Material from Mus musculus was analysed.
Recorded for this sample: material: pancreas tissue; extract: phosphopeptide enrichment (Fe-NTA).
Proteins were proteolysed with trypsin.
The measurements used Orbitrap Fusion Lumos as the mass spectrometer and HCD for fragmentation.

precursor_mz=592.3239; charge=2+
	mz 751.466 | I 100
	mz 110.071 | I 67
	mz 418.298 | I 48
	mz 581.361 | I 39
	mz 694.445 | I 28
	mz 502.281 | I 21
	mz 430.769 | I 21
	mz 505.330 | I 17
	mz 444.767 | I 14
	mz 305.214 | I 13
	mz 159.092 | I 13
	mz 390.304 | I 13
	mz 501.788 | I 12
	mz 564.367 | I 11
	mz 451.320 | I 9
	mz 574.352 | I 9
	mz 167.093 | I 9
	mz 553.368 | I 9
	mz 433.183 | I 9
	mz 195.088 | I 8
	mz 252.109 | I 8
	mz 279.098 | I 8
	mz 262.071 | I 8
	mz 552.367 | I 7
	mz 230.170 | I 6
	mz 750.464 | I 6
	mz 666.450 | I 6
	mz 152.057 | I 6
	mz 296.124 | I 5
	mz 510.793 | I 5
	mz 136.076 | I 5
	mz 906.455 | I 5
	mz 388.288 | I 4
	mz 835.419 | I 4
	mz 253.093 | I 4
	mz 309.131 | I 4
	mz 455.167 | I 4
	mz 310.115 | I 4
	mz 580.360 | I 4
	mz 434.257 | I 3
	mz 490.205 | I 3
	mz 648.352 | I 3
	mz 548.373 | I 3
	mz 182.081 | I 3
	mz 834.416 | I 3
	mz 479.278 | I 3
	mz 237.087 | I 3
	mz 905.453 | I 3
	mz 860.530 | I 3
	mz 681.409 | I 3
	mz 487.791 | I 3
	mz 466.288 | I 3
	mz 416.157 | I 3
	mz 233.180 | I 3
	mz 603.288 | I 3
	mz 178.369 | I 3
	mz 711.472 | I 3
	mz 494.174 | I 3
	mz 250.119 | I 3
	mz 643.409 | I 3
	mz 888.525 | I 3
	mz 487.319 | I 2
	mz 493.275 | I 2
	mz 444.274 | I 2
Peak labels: 182.08 y1; 296.12 y2; 433.18 y3; 490.21 y4; 603.29 y5; 418.30 b1; 581.36 b2; 694.45 b3; 751.47 b4; 888.53 b5; 444.77 b5^2; 501.79 b6^2; 279.10 y2-17; 416.16 y3-17; 493.28 b6-17^2; 390.30 a1; 553.37 a2; 666.45 a3; 860.53 a5; 167.09 int. GH-28; 195.09 int. GH; 252.11 int. HN; 309.13 int. GHN; 110.07 H immonium; 136.08 Y immonium; 305.21 cleaved tag
Peptide: [+304.2071]-LYLGHNY
Estimated confidence: secure, 99%
Modified residues: a TMTpro tag on the N-terminus
Precursor error: -2.2 ppm
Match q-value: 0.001
From protein: Serotransferrin (Tf, Q921I1)
Neutral mass: 1182.633 Da